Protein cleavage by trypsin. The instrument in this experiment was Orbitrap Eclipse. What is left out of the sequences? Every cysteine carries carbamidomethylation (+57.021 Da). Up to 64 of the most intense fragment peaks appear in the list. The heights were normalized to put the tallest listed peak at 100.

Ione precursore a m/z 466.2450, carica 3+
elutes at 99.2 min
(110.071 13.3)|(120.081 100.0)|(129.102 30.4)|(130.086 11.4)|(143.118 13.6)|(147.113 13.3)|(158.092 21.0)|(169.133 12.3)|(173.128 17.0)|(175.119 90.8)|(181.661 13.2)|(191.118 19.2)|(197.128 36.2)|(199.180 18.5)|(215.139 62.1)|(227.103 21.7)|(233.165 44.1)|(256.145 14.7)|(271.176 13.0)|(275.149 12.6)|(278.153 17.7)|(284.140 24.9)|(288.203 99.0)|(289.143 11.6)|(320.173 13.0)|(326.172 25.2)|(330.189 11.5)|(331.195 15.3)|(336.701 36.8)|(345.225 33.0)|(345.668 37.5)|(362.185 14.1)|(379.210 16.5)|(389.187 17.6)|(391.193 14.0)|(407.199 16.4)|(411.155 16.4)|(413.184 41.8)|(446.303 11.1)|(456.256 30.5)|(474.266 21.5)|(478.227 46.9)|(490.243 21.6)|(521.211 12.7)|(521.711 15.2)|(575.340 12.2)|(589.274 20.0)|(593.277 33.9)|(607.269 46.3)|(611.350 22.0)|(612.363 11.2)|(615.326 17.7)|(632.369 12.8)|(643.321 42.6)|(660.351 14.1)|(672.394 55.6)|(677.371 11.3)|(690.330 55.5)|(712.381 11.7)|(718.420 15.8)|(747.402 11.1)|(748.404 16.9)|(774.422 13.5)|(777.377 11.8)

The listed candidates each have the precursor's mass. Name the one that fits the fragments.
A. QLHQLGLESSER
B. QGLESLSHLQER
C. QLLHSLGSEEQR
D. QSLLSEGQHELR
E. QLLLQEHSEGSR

A (QLHQLGLESSER).

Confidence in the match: almost certain
Assigned peaks:
175.119  y1
478.227  y4
607.269  y5
490.243  b4-NH3
158.092  y1-NH3
389.187  y7^2+
379.210  b3
660.351  b6-NH3
362.185  b3-NH3
391.193  y3
110.071  imm H
777.377  y7
330.189  b6-H2O^2+
677.371  b6